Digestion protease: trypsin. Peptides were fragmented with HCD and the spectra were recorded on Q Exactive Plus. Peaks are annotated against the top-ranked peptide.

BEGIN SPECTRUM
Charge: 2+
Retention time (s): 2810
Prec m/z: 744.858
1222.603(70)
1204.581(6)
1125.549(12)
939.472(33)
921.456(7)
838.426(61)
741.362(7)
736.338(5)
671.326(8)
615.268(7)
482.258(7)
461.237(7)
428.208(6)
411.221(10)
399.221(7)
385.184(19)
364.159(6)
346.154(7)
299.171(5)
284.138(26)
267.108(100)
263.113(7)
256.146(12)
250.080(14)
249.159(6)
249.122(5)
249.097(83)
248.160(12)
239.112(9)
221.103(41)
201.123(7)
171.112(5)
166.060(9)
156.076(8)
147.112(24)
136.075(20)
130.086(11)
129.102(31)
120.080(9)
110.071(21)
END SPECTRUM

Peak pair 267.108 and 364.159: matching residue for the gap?
Delta = 97.051; match: proline (P) (residue mass 97.053).

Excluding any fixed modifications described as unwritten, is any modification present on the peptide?
No modifications to list.

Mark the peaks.
147.112  y1
248.160  y2
411.221  y3
482.258  y4
838.426  y8
939.472  y9
1125.549  y10
1222.603  y11
267.108  b2
364.159  b3
129.102  y1-H2O
130.086  y1-NH3
921.456  y9-H2O
461.237  y9-H2O++
671.326  y12-H2O++
249.097  b2-H2O
239.112  a2
736.338  p-NH3++
284.138  int. PW
385.184  int. PWT
428.208  int. PTSAA
110.071  imm. H
136.075  imm. Y

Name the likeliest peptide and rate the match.
EHPWTPTSAAYTK
Assignment confidence: very strong

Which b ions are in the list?
b2 and b3.

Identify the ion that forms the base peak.
Peak m/z 267.108 -> b2: the first 2 residues (EH), charge 1+.